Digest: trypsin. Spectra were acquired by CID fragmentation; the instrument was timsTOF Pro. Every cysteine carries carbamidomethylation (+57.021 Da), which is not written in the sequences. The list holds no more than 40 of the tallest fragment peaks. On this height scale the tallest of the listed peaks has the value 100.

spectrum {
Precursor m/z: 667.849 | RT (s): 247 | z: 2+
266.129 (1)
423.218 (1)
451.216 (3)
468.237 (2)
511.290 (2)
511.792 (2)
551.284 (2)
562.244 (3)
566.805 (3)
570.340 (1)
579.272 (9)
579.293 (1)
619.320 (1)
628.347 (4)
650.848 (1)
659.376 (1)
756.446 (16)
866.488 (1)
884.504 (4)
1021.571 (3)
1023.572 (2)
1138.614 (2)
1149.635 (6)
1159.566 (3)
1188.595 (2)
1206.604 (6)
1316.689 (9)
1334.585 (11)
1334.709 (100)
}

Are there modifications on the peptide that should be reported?
No, none to report.

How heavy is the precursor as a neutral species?
Using (m/z − 1.00728) × 2, the mass is 1333.683 Da.

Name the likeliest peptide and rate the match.
GQQHQPEQVRK - secure

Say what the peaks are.
659.376  y5
756.446  y6 +P
884.504  y7 +Q
1021.571  y8 +H
511.290  y8^2+
1149.635  y9 +Q
451.216  b4
579.272  b5 +Q
1188.595  b10
866.488  y7-18
566.805  y9-17^2+
562.244  b5-17
423.218  a4
1334.709  precursor
511.792  y8^2+ isotope

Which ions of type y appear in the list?
y5, y6, y7, y8 and y9.